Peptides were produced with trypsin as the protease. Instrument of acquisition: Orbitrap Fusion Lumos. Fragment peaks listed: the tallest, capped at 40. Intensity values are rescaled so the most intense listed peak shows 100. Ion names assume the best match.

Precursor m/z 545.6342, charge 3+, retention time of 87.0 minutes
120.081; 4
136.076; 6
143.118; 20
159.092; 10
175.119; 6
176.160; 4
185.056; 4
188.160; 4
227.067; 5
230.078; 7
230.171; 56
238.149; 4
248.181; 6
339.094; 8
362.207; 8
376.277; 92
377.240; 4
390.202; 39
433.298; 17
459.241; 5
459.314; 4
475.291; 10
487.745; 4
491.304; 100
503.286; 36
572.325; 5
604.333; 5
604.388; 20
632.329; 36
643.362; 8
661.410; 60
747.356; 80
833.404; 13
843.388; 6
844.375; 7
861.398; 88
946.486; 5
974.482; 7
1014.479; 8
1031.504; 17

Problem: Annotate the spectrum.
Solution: 491.304 y2+ | 376.277 y1+ | 861.398 b5+ | 747.356 b4+ | 661.410 y4+ | 230.171 whole tag | 390.202 b1+ | 503.286 b2+ | 632.329 b3+ | 604.388 y3+ | 1031.504 b7+ | 833.404 a5+ | 475.291 a2+ | 362.207 a1+ | 1014.479 b7-NH3+ | 230.078 internal-DN | 974.482 b6+ | 844.375 b5-NH3+ | 843.388 b5-H2O+ | 604.333 a3+ | 946.486 a6+

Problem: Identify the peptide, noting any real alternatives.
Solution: {"[TMT6plex]-C[Carbamidomethyl]LEDNLGIDK[TMT6plex]": "99%"}

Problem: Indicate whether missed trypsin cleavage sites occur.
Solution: No.

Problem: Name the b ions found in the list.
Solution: b1, b2, b3, b4, b5, b6 and b7.